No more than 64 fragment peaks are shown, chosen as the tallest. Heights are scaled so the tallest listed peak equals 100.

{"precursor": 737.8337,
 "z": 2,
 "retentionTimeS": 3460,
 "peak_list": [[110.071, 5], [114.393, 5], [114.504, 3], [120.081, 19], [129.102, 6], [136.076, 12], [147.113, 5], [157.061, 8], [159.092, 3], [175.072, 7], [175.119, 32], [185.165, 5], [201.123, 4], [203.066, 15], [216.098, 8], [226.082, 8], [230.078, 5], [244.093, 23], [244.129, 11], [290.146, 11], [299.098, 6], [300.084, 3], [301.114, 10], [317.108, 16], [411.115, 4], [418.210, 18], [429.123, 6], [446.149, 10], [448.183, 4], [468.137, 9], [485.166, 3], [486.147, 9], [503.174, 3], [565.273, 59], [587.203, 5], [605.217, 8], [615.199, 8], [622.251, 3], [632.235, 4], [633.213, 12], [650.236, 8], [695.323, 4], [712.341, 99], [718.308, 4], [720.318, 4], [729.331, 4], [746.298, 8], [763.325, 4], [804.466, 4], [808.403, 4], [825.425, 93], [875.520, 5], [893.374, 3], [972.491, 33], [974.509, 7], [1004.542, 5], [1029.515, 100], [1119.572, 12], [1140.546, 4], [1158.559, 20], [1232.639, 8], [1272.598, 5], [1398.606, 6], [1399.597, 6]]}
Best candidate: SDNEGFLFFQDR, probability 99%
Elemental formula: C66H91N17O22; Monoisotopic mass: 1473.6525 Da; Precursor mass error: +0.3 ppm; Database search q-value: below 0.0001; Order taken from the database: S1-D2, F9-Q10
Peak annotations: imm(F) = 120.081; a2 = 175.072; y1 = 175.119; b2 = 203.066; int. NE-CO = 216.098; int. NE-H2O = 226.082; int. DN = 230.078; int. NE = 244.093; y2 = 290.146; b3-H2O = 299.098; b3-NH3 = 300.084; int. NEG = 301.114; b3 = 317.108; b4-NH3 = 429.123; b4 = 446.149; int. NEGF = 448.183; b5-H2O = 485.166; b5-NH3 = 486.147; b5 = 503.174; y4 = 565.273; b6-H2O = 632.235; b6-NH3 = 633.213; b6 = 650.236; y5 = 712.341; b7-NH3 = 746.298; b7 = 763.325; y6-NH3 = 808.403; y6 = 825.425; b8-NH3 = 893.374; y7 = 972.491; y8 = 1029.515; y9-H2O = 1140.546; y9 = 1158.559; y10 = 1272.598

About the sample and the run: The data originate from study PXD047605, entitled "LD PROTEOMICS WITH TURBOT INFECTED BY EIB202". The sample derives from Scophthalmus maximus. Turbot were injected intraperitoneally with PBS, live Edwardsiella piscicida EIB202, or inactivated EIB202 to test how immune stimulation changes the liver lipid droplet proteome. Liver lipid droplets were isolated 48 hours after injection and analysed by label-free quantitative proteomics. Experimental condition: material: liver lipid droplets; time: 48 hours post-injection; treatment: PBS injection (control). Proteins were cut into peptides with trypsin. The instrument was Q Exactive HF, and the fragmentation method was HCD.